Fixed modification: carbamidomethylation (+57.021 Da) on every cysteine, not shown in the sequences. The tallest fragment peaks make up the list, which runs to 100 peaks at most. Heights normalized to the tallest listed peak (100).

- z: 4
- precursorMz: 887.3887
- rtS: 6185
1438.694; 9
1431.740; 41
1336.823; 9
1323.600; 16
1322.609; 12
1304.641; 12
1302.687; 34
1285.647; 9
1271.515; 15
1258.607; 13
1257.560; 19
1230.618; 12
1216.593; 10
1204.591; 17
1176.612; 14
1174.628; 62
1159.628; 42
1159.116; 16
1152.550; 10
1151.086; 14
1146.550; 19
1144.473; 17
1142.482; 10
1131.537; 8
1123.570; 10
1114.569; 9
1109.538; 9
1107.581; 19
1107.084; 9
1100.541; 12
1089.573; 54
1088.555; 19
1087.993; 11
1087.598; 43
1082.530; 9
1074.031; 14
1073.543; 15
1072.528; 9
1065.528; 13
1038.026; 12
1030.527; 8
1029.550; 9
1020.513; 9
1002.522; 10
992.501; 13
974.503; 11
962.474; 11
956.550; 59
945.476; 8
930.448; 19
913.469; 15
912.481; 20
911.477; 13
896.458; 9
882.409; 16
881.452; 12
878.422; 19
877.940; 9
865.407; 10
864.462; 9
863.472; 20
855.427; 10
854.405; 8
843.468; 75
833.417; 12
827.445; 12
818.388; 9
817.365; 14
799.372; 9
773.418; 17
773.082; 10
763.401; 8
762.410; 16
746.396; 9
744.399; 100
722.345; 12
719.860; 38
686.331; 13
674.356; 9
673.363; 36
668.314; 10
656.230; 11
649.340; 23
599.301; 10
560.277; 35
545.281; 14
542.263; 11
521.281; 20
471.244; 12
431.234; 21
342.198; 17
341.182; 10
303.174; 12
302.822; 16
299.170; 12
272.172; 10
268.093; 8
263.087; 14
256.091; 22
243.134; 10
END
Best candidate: MMLPPECGDLLMEEYMGDTEDPETLQAQFR (0.90)
Mods: only the fixed ones | Matched intensity: 13% | Backbone bonds with an ion: 9 of 29 | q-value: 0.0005 | From protein: Pyrethroid hydrolase Ces2e (Ces2e, Q8BK48) | Organism: Mus musculus | Observed mass: 3545.526 Da | Stretches of unproven order: L3-L10, M12-E20, T24-L25, A27-R30
Labelled peaks: b2+ (263.087), y4+ (521.281), y9++ (545.281), y5+ (649.340), y7+ (863.472), y8-H2O+ (974.503), y8+ (992.501), y9-NH3+ (1072.528), y9+ (1089.573), b10+ (1144.473), y10+ (1204.591), b11+ (1257.560)

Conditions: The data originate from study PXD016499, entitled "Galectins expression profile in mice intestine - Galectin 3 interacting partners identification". The sample was prepared from Mus musculus. Recorded for this sample: strain: C57BL/6; material: jejunum enterocytes. Proteolysis was carried out with trypsin. These are HCD spectra.